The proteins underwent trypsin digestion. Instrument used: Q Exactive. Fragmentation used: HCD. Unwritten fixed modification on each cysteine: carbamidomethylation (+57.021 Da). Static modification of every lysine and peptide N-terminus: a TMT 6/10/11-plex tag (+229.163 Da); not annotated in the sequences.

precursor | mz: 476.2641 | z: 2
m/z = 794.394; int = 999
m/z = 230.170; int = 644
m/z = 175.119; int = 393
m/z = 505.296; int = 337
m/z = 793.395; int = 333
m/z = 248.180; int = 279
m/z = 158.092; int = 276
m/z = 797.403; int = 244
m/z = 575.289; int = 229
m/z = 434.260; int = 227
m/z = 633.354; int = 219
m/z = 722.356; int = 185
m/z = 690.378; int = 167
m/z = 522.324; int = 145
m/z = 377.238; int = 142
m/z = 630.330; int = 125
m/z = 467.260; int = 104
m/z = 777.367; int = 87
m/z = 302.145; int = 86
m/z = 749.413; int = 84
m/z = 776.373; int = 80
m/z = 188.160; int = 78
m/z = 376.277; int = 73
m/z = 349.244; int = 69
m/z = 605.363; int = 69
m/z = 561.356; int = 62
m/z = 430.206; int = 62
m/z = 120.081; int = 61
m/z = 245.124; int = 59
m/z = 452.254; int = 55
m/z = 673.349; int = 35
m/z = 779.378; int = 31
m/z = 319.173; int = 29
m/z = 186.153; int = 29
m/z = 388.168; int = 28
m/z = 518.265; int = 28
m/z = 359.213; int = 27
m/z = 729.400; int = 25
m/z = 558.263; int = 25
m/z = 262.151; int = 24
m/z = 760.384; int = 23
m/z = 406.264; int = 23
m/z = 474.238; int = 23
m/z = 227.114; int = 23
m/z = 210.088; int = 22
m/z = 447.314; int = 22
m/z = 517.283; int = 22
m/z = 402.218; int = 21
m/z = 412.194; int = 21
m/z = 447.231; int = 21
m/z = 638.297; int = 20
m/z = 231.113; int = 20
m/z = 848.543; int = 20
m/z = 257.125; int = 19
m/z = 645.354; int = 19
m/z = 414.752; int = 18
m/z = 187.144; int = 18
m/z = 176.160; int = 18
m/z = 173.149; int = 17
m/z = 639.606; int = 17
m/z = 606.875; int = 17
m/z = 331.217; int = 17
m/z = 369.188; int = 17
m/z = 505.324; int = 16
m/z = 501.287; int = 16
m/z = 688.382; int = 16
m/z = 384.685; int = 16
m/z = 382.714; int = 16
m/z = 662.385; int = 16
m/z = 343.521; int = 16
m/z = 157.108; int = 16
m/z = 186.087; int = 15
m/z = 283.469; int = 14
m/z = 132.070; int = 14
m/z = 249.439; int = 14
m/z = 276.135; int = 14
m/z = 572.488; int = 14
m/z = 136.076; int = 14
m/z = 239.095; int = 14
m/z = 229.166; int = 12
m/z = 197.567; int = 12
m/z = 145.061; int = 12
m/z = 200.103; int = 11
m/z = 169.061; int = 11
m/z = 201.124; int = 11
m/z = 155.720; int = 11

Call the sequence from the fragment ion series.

Given a precursor m/z of 476.2641 and a charge of 2+, the neutral mass equals 950.514 Da.

The y ions, taken from the C-terminus, build up from water plus a proton (19.018):
y1 175.119: +156.101 = R
y2 262.151: +87.032 = S
y3 319.173: +57.022 = G
y4 447.231: +128.058 = Q
y5 518.265: +71.034 = A
y6 575.289: +57.024 = G
MH+ - last y ion: 376.23 = F with the terminal +229.16

b series, read from the N-terminus, beginning at a proton (1.007):
b1 377.238: +376.231 = F with the terminal +229.16
b2 434.260: +57.022 = G
b3 505.296: +71.036 = A
b4 633.354: +128.058 = Q
b5 690.378: +57.024 = G
Final b -> MH+ less water: 243.13 = a mass that would fit R + S

The match is the peptide FGAQGSR. Its calculated mass is 950.514 Da.

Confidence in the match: 99%
Matched peaks:
y1: 175.119
y2: 262.151
y3: 319.173
y4: 447.231
y5: 518.265
y6: 575.289
b1: 377.238
b2: 434.260
b3: 505.296
b4: 633.354
b5: 690.378
y1-H2O: 157.108
y1-NH3: 158.092
y2-NH3: 245.124
y3-NH3: 302.145
y4-NH3: 430.206
y6-NH3: 558.263
b5-NH3: 673.349
b6-NH3: 760.384
a1: 349.244
a2: 406.264
a4: 605.363
a5: 662.385
precursor-H2O++: 467.260
internal GAQ: 257.125
immonium F: 120.081
tag ion: 230.170